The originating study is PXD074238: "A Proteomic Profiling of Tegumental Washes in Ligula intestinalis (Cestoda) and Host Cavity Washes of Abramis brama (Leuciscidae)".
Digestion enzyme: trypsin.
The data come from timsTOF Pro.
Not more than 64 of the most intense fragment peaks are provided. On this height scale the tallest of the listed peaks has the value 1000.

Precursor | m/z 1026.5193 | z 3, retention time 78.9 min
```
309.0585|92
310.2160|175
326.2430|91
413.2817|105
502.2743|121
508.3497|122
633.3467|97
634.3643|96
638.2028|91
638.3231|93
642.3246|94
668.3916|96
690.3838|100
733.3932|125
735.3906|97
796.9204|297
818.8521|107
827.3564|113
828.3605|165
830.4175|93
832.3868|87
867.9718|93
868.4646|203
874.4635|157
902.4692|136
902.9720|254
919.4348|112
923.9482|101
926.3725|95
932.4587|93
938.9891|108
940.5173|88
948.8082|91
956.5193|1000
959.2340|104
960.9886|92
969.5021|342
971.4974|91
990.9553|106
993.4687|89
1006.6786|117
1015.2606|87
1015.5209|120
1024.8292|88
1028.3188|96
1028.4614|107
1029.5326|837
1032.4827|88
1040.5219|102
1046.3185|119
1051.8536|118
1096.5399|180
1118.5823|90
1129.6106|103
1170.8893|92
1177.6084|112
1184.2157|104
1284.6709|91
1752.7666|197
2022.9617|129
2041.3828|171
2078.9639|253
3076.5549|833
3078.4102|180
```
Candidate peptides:
1. VLLSIC(+57.02)SLLC(+57.02)DPNPDDPLVPDIAHIYK, strong
Modifications: carbamidomethylation on C6 and carbamidomethylation on C10
Molecular formula: C138H221N33O42S2
Calculated monoisotopic mass: 3076.5613 Da
Precursor mass error: -8.2 ppm
Bond coverage: 8 of 26
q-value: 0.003
Residues the ladder does not order: V1-L3, I5-L8, C10-D11, P12-N13, P14-L18, P20-K27
Fragment assignments: 326.24 b(3), 413.28 b(4), 508.35 b(5)-H2O, 796.92 y(14)²⁺, 902.47 y(16)²⁺, 902.97 y(16)²⁺ 13C, 956.52 y(8), 1096.54 y(19)²⁺, 2022.96 b(18), 2078.96 y(18)